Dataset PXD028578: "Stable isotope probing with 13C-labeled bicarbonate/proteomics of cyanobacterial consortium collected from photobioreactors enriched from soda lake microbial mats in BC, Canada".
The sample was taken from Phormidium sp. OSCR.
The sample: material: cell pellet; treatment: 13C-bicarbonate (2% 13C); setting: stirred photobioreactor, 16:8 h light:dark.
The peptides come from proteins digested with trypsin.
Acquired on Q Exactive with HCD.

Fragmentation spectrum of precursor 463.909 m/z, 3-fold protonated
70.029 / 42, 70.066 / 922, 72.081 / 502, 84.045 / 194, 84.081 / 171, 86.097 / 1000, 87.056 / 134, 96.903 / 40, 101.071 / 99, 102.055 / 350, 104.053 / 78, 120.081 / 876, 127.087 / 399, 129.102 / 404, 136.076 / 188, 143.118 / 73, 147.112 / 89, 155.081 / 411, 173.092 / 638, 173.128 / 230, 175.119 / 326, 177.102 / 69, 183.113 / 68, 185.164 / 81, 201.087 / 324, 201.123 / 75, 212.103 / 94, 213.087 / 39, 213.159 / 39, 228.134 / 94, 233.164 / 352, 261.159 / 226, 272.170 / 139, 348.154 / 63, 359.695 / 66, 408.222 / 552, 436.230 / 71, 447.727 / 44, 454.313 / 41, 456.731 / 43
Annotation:
* 70.07 = imm P
* 72.08 = imm V
* 84.05 = imm E-H2O
* 84.08 = imm K-NH3
* 86.10 = imm L/I
* 87.06 = imm N
* 102.06 = imm E
* 120.08 = imm F
* 127.09 = int. PG-CO
* 155.08 = int. PG
* 173.09 = a2
* 175.12 = y1
* 201.09 = b2
* 212.10 = int. NP
* 228.13 = int. LN
* 233.16 = int. FL-CO
* 261.16 = int. FL
* 348.15 = b3
* 359.70 = y7++
* 408.22 = y8++
* 456.73 = y9-NH3++
Shortlist:
#1 AEFLNPGGSVKDR, probability 0.90
Elemental formula: C60H96N18O20
Theoretical neutral mass: 1388.7048 Da
Bond coverage: 5 of 12
Measured neutral mass: 1388.705 Da